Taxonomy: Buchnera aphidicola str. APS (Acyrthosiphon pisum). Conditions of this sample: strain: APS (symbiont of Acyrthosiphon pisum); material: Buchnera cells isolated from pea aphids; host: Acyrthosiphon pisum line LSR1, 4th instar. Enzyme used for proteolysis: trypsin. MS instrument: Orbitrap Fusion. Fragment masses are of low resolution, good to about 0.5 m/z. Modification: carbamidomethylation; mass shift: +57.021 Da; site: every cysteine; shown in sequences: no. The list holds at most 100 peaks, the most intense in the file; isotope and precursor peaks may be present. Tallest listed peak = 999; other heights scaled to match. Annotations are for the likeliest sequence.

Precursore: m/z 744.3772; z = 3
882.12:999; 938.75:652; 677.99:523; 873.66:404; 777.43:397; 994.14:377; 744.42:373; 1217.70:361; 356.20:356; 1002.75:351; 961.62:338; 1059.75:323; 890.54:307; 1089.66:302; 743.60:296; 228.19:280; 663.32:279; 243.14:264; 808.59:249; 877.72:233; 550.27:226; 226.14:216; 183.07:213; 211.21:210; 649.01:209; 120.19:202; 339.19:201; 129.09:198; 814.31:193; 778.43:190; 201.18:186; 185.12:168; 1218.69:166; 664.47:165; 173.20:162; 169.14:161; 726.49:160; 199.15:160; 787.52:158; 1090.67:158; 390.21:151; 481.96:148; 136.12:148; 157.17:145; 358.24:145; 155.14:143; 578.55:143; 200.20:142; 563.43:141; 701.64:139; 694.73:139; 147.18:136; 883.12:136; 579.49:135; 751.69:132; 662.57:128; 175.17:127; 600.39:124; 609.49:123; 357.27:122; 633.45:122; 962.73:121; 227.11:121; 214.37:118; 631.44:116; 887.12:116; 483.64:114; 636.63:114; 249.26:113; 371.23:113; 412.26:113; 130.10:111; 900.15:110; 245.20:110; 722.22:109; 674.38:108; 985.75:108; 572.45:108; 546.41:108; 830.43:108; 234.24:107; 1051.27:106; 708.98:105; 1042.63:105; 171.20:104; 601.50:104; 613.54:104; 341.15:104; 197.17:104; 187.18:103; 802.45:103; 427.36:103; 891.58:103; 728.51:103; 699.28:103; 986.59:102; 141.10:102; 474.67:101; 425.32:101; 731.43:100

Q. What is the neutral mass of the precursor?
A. Taking the proton mass 1.00728 off the m/z and then multiplying by 3 gives 2230.110 Da.

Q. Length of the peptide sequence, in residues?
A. Residue count: 18.

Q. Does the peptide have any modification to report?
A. None.

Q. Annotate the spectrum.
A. 882.12 y14^2, 938.75 y15^2, 677.99 y11^2, 777.43 y6, 1217.70 y10, 356.20 b3, 1002.75 y16^2, 961.62 y8, 1059.75 y17^2, 890.54 y7, 1089.66 y9, 228.19 b2, 663.32 y5, 808.59 y13^2, 550.27 y4, 211.21 b2-NH3, 120.19 immonium F, 339.19 b3-NH3, 778.43 y6 M+1, 1218.69 y10 M+1, 1090.67 y9 M+1, 390.21 y3, 157.17 y1-H2O, 751.69 y12^2, 175.17 y1, 609.49 y10^2, 357.27 b3 M+1, 962.73 y8 M+1, 891.58 y7 M+1

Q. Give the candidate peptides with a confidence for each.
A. INQIFNFHQQALNLCSQR
Confidence: firm

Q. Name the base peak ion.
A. That peak, m/z 882.12, is y14^2: the last 14 residues (FNFHQQALNLCSQR), charge 2+.